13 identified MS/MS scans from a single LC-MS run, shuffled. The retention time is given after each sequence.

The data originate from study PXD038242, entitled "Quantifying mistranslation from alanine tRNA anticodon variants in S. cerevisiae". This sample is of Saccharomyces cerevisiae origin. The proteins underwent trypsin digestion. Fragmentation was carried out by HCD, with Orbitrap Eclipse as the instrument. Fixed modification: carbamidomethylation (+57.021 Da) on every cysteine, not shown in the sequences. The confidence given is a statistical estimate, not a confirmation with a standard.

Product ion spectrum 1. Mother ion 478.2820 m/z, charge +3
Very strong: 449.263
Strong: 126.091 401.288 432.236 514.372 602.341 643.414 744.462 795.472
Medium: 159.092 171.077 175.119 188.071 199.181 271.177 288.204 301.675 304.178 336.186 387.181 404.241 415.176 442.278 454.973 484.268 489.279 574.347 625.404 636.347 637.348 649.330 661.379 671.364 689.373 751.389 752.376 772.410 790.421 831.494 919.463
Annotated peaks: 514.372: y4, 126.091: K(ac)-NH3 immonium, 643.414: y5, 401.288: y3, 432.236: b3, 602.341: b4, 744.462: y6, 175.119: y1, 288.204: y2, 831.494: y7, 919.463: b7, 301.675: b4^2, 574.347: a4, 625.404: y5-H2O, 689.373: b5, 772.410: b6-H2O, 304.178: b2, 790.421: b6, 404.241: a3, 671.364: b5-H2O, 336.186: b5-H2O^2, 271.177: y2-NH3, 661.379: a5
Possible sequences:
- RFQK(ac)STELLIR (confidence 0.99)
Retention time: 47.0 min

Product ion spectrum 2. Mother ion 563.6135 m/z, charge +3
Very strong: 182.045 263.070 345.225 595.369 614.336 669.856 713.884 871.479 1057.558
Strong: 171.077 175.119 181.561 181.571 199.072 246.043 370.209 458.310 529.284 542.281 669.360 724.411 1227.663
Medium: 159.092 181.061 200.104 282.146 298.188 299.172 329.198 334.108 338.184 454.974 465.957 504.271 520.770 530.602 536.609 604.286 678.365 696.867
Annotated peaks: 871.479: y7, 614.336: y9^2, 1057.558: y8, 713.884: y11^2, 263.070: b2, 669.856: y10-NH3^2, 345.225: y3, 595.369: y5, 724.411: y6, 458.310: y4, 199.072: b2-CH4SO, 669.360: y10-H2O^2, 370.209: AQK(ac) internal, 175.119: y1, 542.281: precursor-CH4SO^3, 529.284: y8^2, 1227.663: y9, 298.188: y5^2, 334.108: b3, 678.365: y10^2, 299.172: QK(ac) internal, 520.770: y8-NH3^2, 200.104: AQ internal, 159.092: W immonium
Possible sequences:
- DM(ox)AQK(ac)WFEHLGIR (confidence 0.99)
Retention time: 70.8 min

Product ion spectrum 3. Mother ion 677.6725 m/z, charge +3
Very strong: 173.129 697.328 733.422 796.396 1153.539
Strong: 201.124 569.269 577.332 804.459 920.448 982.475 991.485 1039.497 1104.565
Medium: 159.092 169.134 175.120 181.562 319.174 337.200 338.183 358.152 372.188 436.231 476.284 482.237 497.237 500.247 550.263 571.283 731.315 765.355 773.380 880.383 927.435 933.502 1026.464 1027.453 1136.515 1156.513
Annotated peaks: 733.422: y7, 577.332: y5, 804.459: y8, 1104.565: y11, 175.120: y1, 731.315: b7, 482.237: b5-H2O, 497.237: PVGNE internal, 933.502: y9, 476.284: y4, 927.435: b9, 571.283: b6, 500.247: b5
Possible sequences:
- GGQSK(ac)ACPVGNEAGVTTSLR (confidence 0.95)
Retention time: 39.9 min

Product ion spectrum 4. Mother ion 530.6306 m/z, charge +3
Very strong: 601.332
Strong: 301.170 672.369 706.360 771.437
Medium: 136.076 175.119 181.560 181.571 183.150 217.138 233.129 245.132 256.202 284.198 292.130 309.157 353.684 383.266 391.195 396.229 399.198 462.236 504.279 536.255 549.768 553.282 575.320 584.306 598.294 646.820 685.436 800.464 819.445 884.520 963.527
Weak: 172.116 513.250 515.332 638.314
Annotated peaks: 601.332: y5, 672.369: y6, 706.360: b5, 771.437: y7, 301.170: y5^2, 175.119: y1, 217.138: a2, 504.279: y4, 819.445: b6, 353.684: b5^2, 284.198: K(ac)I internal, 462.236: YQK(ac) internal, 391.195: y3, 575.320: IYQK(ac) internal, 383.266: K(ac)IV internal, 245.132: b2, 536.255: b4, 292.130: YQ internal, 136.076: Y immonium, 884.520: y8, 584.306: y5-NH3, 256.202: K(ac)I-CO internal
Possible sequences:
- MIYQK(ac)IVAPLTDR (confidence 0.99)
Retention time: 71.5 min

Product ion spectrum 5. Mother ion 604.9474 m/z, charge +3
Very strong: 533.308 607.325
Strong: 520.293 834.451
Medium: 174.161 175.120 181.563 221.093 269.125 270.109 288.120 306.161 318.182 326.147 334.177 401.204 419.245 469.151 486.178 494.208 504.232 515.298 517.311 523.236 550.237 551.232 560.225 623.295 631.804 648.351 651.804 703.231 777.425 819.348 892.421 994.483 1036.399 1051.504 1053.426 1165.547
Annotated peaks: 607.325: y5, 834.451: y7, 520.293: y4, 175.120: y1, 419.245: y3, 777.425: y6, 494.208: b4, 1036.399: b10, 1051.504: y9, 306.161: y2, 994.483: y8, 326.147: GPNG internal, 221.093: b2, 334.177: b3, 486.178: PNGCG internal, 269.125: GPN internal, 523.236: a5, 631.804: y11^2, 551.232: b5, 1165.547: y10, 651.804: y12-NH3^2, 819.348: b8, 623.295: y11-NH3^2
Possible sequences:
- YGICGPNGCGK(ac)STLMR (confidence 0.99)
Probably co-isolated: DSLDEMTQLR/2 at m/z 604.29, with 517.311: y4, 560.225: b5, 648.351: y5, 892.421: y7
Retention time: 47.6 min

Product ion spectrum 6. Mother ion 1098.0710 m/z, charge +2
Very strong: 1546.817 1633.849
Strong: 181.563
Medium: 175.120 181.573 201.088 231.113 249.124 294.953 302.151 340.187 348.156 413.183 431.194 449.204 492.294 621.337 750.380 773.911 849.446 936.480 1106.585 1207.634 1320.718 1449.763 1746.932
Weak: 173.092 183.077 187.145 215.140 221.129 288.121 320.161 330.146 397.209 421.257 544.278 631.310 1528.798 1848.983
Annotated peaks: 1546.817: y13, 1633.849: y14, 1207.634: y10, 936.480: y8, 431.194: b4-H2O, 1320.718: y11, 1106.585: y9, 1746.932: y15, 492.294: y4, 348.156: b3, 621.337: y5, 201.088: b2, 750.380: y6, 231.113: FT-H2O internal, 449.204: b4, 849.446: y7, 773.911: y13^2, 1449.763: y12, 249.124: FT internal, 175.120: y1, 340.187: PEL internal, 173.092: a2, 330.146: b3-H2O, 631.310: b6-H2O, 1528.798: y13-H2O, 221.129: FT-CO internal, 183.077: b2-H2O, 421.257: y3, 544.278: b5-H2O, 215.140: TL internal, 320.161: a3, 187.145: TL-CO internal
Possible sequences:
- EAFTLSPELTK(ac)SVEEAFVR (confidence 0.99)
Retention time: 94.2 min

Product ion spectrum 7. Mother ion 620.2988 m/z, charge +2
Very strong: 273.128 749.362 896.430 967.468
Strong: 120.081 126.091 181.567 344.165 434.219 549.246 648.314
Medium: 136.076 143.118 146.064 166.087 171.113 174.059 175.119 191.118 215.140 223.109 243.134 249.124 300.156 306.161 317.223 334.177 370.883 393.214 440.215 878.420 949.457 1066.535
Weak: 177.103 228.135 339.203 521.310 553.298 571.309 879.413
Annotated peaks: 896.430: y7, 273.128: b2, 749.362: y6, 967.468: y8, 344.165: b3, 648.314: y5, 549.246: y4, 434.219: y3, 120.081: F immonium, 175.119: y1, 1066.535: y9, 878.420: y7-H2O, 949.457: y8-H2O, 143.118: VA-CO internal, 171.113: VA internal, 174.059: b1, 249.124: FT internal, 306.161: y2, 146.064: a1, 879.413: y7-NH3
Possible sequences:
- (ac)-MVAFTVDQMR (confidence 0.99)
Retention time: 80.7 min

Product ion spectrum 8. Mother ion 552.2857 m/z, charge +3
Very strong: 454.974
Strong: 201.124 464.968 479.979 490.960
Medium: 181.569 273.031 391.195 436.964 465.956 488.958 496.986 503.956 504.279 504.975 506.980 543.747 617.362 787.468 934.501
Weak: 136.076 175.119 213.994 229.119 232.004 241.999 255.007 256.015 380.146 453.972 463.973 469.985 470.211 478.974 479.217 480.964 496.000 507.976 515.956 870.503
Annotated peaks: 201.124: a2, 504.279: y4, 391.195: y3, 617.362: y5, 787.468: y6, 934.501: y7, 229.119: b2, 136.076: Y immonium, 175.119: y1, 870.503: y7-CH4SO, 380.146: TDY internal
Possible sequences:
- DLTDYLM(ox)K(ac)ILSER (confidence 0.99)
Retention time: 102.6 min

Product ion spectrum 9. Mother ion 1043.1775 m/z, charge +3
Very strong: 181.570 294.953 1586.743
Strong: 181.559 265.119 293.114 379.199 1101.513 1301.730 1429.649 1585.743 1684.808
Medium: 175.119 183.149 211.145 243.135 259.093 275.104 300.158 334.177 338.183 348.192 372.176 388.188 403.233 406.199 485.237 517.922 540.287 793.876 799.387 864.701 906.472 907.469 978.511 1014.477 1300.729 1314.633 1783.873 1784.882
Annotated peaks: 1586.743: y14+i, 1101.513: y9, 1585.743: y14, 1684.808: y15, 265.119: a2, 293.114: b2, 1429.649: y12, 1784.882: y16+i, 1783.873: y16, 799.387: y6, 259.093: EE internal, 1314.633: y11, 403.233: y3, 175.119: y1, 243.135: LE internal, 348.192: SLF internal, 406.199: b3, 388.188: b3-H2O, 372.176: LEE internal, 334.177: YK(ac) internal, 1014.477: y8, 540.287: y4, 275.104: b2-H2O
Possible sequences:
- EYLEEYK(ac)SLFVVGVDNVSSQQMHEVR (confidence 0.99)
Retention time: 88.9 min

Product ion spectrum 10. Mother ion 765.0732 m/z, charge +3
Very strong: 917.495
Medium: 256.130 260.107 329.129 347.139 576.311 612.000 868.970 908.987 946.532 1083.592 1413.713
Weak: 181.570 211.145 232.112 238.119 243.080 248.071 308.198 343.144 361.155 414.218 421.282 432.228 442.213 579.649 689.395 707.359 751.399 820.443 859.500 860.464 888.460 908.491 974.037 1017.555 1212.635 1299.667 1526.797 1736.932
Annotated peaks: 917.495: y16^2, 868.970: y15^2, 329.129: b3-H2O, 347.139: b3, 260.107: b2, 1413.713: y12, 908.987: y16-NH3^2, 1083.592: y9, 576.311: y5, 946.532: y8, 442.213: b4-H2O, 908.491: y16-H2O^2, 1299.667: y11, 308.198: LPP internal, 689.395: y6, 1736.932: y15, 820.443: y14^2, 1017.555: y18^2, 707.359: y12^2, 421.282: LPPL internal, 343.144: CSL-H2O internal, 1526.797: y13, 232.112: a2, 974.037: y17^2, 1212.635: y10, 859.500: y7, 860.464: y15-NH3^2, 361.155: CSL internal, 211.145: LP internal, 248.071: CS internal
Possible sequences:
- VCSLPPLINSEHSK(ac)ISVNTR (confidence 0.99)
Retention time: 58.2 min

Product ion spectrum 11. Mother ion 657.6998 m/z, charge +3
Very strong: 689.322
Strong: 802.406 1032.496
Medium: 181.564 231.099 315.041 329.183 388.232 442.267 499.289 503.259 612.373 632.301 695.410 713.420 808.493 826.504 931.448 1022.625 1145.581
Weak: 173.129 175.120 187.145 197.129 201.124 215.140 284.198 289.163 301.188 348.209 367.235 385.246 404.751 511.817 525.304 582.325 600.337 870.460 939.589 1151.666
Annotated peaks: 689.322: y6, 802.406: y7, 1032.496: y9, 695.410: b7-H2O, 931.448: y8, 632.301: y5, 826.504: b8, 503.259: y4, 1145.581: y10, 388.232: y3, 713.420: b7, 808.493: b8-H2O, 329.183: b4, 612.373: b6, 231.099: TE internal, 1022.625: b10-H2O, 442.267: b5, 175.120: y1, 197.129: TI-H2O internal, 201.124: b2, 289.163: y2, 367.235: IK(ac)T-H2O internal, 215.140: TI internal, 511.817: b10-H2O^2, 173.129: a2, 404.751: b8-H2O^2, 385.246: IK(ac)T internal, 187.145: TI-CO internal, 301.188: a4, 348.209: b7-H2O^2, 284.198: IK(ac) internal, 939.589: b9, 1151.666: b11-H2O
Possible sequences:
- ISGAIK(ac)TILTELGEDVNR (confidence 0.99)
Retention time: 99.0 min

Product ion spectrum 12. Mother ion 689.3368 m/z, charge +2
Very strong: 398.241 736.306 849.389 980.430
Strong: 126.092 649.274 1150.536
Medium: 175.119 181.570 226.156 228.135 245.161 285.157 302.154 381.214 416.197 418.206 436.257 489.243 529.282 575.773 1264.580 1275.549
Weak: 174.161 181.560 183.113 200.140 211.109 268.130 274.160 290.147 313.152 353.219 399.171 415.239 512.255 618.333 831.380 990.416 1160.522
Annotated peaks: 849.389: y8, 980.430: y9, 736.306: y7, 398.241: b3, 1150.536: y10, 126.092: K(ac)-NH3 immonium, 649.274: y6, 285.157: NK(ac) internal, 175.119: y1, 489.243: y5, 418.206: y4, 416.197: y8-H2O^2, 381.214: b3-NH3, 529.282: b4, 228.135: b2, 1264.580: y11, 302.154: K(ac)M internal, 575.773: y10^2, 415.239: K(ac)ML internal, 211.109: b2-NH3, 512.255: b4-NH3, 290.147: y2, 274.160: K(ac)M-CO internal, 831.380: y8-H2O, 200.140: a2
Possible sequences:
- INK(ac)MLSCAGADR (confidence 0.99)
Retention time: 34.8 min

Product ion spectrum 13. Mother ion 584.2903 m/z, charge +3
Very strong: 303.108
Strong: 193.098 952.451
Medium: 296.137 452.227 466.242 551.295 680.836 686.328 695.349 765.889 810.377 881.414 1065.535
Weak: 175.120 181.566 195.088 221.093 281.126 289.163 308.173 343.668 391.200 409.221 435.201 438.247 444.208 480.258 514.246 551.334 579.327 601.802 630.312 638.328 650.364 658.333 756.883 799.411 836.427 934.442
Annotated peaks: 952.451: y9, 193.098: a2, 695.349: y6, 881.414: y8, 765.889: y14^2, 452.227: y3, 810.377: y7, 1065.535: y10, 296.137: TGH internal, 551.295: y4, 466.242: K(ac)TGH internal, 686.328: b6, 680.836: y13^2, 638.328: y5, 391.200: b3, 175.120: y1, 195.088: GH internal, 409.221: TGHI internal, 601.802: y11^2, 934.442: y9-H2O, 343.668: b6^2, 658.333: a6, 221.093: b2, 756.883: y14-H2O^2, 630.312: y12^2, 289.163: y2, 308.173: GHI internal, 799.411: b7, 435.201: y3-NH3
Possible sequences:
- GYK(ac)TGHIAADGSVYNR (confidence 0.99)
Retention time: 29.4 min